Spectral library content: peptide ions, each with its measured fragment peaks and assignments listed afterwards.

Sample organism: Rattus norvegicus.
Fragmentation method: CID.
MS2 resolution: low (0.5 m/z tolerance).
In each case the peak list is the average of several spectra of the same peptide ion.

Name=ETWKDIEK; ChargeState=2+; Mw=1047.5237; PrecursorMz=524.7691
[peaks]
129.10 (0.13) y1-H2O
130.10 (0.06)
147.13 (0.17) y1
158.10 (0.05)
159.10 (0.25) immonium W
185.10 (0.15)
187.10 (0.05)
201.13 (0.05)
203.13 (0.12) a2
213.13 (0.12) b2-H2O
226.13 (0.05)
229.13 (0.05)
231.10 (0.06) b2
240.13 (0.09)
243.13 (0.05)
244.13 (0.06)
258.17 (0.24) y2-H2O
260.13 (0.07)
270.13 (0.06)
276.17 (0.20) y2
288.13 (0.05)
298.17 (0.15)
315.20 (0.15)
353.17 (0.07)
355.17 (0.08)
357.20 (0.10)
358.17 (0.07)
381.17 (0.10)
387.23 (0.06) b6++
389.27 (0.34) y3
399.17 (0.11) b3-H2O
401.23 (0.06)
409.73 (0.18) y6++
413.23 (0.06)
430.23 (0.11)
460.27 (0.23) y7++
468.27 (0.09)
486.27 (0.22) y4-H2O
504.27 (0.67) y4
506.77 (0.23)
515.77 (1.00) prec-H2O++
527.27 (0.08) b4-H2O
531.27 (0.05)
541.27 (0.09)
543.30 (0.10)
585.13 (0.06)
614.33 (0.16) y5-H2O
624.30 (0.28)
632.37 (0.71) y5
642.27 (0.80) b5-H2O
644.37 (0.11)
660.30 (0.20) b5
672.37 (0.14)
690.33 (0.05)
727.37 (0.13)
737.40 (0.07)
745.37 (0.05) a6
755.40 (0.30) b6-H2O
773.43 (0.13) b6
818.43 (0.76) y6
866.40 (0.07)
884.43 (0.16) b7-H2O
902.40 (0.14) b7
919.53 (0.09) y7
//
Estimated confidence: almost certain

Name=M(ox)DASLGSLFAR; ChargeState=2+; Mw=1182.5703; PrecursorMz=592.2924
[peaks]
165.13 (0.01)
171.13 (0.01)
175.13 (0.03) y1
187.13 (0.02)
191.10 (0.02)
199.10 (0.04)
217.13 (0.05)
226.13 (0.03)
228.13 (0.02) y2-H2O
229.13 (0.02)
235.13 (0.03) a2
240.13 (0.02)
242.13 (0.05)
246.13 (0.03) y2
252.10 (0.03)
259.17 (0.01)
263.10 (0.27) b2
263.77 (0.01)
265.10 (0.03)
270.17 (0.06)
274.17 (0.01)
275.10 (0.01)
284.13 (0.02)
306.17 (0.02) a3
311.10 (0.03)
316.13 (0.03) b3-H2O
334.13 (0.26) b3
339.17 (0.02)
357.20 (0.04)
360.23 (0.01)
369.23 (0.02)
393.27 (0.07) y3
403.17 (0.10) b4-H2O
415.23 (0.03)
421.17 (0.10) b4
506.30 (0.09) y4
516.20 (0.04) b5-H2O
650.43 (0.94) y6
660.40 (0.02) b7-H2O
763.53 (0.55) y7
832.57 (0.07) y8-H2O
850.50 (1.00) y8
912.57 (0.05)
921.63 (0.47) y9
1036.53 (0.18) y10
//
Estimated confidence: almost certain